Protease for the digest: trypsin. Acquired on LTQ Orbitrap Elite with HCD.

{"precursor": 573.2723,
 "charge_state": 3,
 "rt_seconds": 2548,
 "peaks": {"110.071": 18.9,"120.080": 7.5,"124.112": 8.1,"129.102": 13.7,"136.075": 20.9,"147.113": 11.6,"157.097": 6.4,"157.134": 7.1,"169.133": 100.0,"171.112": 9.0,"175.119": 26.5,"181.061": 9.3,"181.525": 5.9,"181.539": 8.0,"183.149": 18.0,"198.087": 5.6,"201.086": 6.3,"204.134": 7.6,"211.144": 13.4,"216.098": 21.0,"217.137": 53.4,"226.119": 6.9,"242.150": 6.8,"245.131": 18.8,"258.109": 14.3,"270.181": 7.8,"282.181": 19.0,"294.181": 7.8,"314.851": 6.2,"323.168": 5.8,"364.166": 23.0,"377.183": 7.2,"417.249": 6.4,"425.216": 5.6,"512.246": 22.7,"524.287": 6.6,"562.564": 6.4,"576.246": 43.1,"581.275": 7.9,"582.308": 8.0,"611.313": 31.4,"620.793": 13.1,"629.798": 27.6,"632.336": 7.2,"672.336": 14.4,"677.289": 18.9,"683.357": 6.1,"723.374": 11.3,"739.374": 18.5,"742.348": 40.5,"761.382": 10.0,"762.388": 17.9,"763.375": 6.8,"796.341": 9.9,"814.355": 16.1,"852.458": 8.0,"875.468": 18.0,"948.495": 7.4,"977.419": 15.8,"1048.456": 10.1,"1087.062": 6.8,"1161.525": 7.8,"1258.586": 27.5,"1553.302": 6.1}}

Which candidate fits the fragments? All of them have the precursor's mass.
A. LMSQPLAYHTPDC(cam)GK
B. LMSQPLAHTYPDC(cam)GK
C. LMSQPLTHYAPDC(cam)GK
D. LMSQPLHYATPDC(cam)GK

It is A, LMSQPLAYHTPDC(cam)GK. Per candidate, the matched b and y ions number 13 for A, 11 for B, 10 for C and 11 for D.

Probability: 0.99
Peak annotations:
- 110.071: H immonium
- 129.102: y1-H2O+
- 136.075: Y immonium
- 147.113: y1+
- 183.149: int(PL-CO)
- 198.087: int(SQ-H2O)
- 204.134: y2+
- 211.144: int(PL)
- 216.098: int(SQ)
- 217.137: a2+
- 226.119: int(QP)
- 245.131: b2+
- 282.181: int(PLA)
- 364.166: y3+
- 576.246: y5+
- 581.275: y10++
- 582.308: int(PLAYH)
- 611.313: b11-H2O++
- 620.793: y11-H2O++
- 629.798: y11++
- 677.289: y6+
- 683.357: int(PLAYHT)
- 723.374: b7-H2O+
- 796.341: y7-H2O+
- 814.355: y7+
- 977.419: y8+
- 1048.456: y9+
- 1161.525: y10+
- 1258.586: y11+